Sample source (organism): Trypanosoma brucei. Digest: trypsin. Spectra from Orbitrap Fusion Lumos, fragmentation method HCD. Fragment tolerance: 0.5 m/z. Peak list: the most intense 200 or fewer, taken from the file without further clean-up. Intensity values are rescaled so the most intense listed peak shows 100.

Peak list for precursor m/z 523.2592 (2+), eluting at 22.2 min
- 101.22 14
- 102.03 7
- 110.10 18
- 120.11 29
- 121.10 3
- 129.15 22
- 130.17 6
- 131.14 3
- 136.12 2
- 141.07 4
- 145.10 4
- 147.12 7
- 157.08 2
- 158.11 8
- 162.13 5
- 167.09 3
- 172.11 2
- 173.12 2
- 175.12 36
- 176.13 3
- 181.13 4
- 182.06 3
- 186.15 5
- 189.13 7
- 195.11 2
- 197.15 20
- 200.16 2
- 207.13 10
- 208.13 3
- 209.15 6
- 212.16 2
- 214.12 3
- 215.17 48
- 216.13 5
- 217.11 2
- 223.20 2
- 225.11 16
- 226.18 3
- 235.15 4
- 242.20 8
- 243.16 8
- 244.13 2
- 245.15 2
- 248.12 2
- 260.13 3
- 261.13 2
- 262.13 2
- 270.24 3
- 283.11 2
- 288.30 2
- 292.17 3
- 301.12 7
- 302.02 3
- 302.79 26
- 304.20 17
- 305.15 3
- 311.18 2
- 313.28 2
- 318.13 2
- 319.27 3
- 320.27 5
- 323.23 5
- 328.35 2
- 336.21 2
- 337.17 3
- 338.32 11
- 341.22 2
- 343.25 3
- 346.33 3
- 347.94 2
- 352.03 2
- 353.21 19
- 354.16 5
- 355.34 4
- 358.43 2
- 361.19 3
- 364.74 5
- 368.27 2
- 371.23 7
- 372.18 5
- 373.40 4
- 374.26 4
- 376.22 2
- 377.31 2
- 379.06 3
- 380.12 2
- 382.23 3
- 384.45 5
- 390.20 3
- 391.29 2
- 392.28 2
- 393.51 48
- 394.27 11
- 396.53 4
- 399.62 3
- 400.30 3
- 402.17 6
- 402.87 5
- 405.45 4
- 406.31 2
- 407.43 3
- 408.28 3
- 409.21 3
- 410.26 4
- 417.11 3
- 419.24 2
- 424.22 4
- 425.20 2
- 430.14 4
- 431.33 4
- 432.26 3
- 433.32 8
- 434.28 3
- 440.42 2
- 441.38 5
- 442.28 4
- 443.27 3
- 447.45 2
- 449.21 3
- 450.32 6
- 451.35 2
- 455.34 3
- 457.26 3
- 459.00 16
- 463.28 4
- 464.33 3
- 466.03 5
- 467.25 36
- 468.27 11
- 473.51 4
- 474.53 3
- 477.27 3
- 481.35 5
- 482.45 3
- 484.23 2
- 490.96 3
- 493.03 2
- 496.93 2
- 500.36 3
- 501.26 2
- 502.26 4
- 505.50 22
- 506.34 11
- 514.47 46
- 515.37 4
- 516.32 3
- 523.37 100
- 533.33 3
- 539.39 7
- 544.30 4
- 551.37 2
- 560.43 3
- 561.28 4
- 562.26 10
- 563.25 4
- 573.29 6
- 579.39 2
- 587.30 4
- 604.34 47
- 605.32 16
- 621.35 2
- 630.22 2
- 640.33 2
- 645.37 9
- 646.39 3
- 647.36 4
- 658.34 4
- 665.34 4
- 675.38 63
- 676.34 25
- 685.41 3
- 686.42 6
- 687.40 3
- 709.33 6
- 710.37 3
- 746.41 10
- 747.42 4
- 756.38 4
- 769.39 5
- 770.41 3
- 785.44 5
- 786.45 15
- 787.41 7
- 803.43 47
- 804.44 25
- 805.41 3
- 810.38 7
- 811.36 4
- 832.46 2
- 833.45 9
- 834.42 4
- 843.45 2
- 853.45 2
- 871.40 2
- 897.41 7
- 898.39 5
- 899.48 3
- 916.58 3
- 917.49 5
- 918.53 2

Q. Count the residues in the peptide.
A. Residues: 8.

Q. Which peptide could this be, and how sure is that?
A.
1. ELQAHYER - 0.99

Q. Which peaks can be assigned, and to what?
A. 675.38 y5, 215.17 a2, 604.34 y4, 803.43 y6, 514.47 parent-18(2+), 467.25 y3, 175.12 y1, 302.79 y4(2+), 804.44 y6+i, 676.34 y5+i, 353.21 b3-18, 110.10 immonium H, 304.20 y2, 225.11 b2-18, 459.00 y7(2+), 605.32 y4+i, 338.32 y5(2+), 468.27 y3+i, 562.26 b5-17, 243.16 b2, 158.11 y1-17, 371.23 b3, 785.44 y6-18, 561.28 b5-18, 424.22 b4-18, 563.25 b5-17+i, 343.25 a3, 853.45 b7-18, 136.12 immonium Y, 871.40 b7, 579.39 b5

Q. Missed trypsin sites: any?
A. Count: 0.

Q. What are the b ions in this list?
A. b2, b3, b5 and b7.